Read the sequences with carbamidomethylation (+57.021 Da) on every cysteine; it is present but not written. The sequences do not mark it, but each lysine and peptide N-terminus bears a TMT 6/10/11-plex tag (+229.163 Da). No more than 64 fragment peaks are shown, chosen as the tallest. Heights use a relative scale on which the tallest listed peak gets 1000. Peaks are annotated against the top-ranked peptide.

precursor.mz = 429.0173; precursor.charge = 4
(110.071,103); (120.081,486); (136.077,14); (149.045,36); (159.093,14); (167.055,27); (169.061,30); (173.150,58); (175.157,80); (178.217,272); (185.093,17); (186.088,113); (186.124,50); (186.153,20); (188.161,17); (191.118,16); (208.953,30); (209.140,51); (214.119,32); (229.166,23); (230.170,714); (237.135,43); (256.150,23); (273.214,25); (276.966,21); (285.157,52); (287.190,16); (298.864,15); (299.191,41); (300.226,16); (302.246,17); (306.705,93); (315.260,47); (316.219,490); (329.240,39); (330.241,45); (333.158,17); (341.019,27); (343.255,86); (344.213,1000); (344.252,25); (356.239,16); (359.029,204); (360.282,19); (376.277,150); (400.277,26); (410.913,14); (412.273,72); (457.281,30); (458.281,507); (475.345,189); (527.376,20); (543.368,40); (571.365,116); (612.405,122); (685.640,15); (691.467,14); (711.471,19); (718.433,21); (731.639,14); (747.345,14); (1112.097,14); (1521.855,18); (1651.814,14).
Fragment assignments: 376.277: y1 +K; 475.345: y2 +V; 612.405: y3 +H; 306.705: y3(2+); 711.471: y4 +V; 356.239: y4(2+); 343.255: b1 +L; 458.281: b2 +D; 571.365: b3 +L; 718.433: b4 +F; 315.260: a1; 543.368: a3; 285.157: int(ANV); 333.158: int(FAN); 110.071: imm H; 120.081: imm F; 230.170: tag ion
Suggested sequence: LDLFANVVHVK (near certain)
Modifications: only the fixed ones; Elemental formula: C75[13C]8H135N17[15N]2O19; Bond coverage: 8 of 10; From protein: Isocitrate dehydrogenase [NAD] subunit, mitochondrial (Idh3b, Q91VA7); Organism: Mus musculus; Measured neutral mass: 1712.040 Da

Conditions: Taxonomy: Mus musculus. The study asks what unique and redundant roles obscurin and its homolog Obsl1 play in skeletal muscle, using obscurin knockout, muscle-specific Obsl1 knockout and double knockout mice. Tibialis anterior and soleus muscle proteomes were compared between control and knockout genotypes using isobaric labelling with all genotypes multiplexed in one set per muscle. Conditions of this sample: run type: fraction series; material: soleus muscle. Peptides were generated by digestion with trypsin. Note that the data were acquired on LTQ Orbitrap Elite with HCD fragmentation.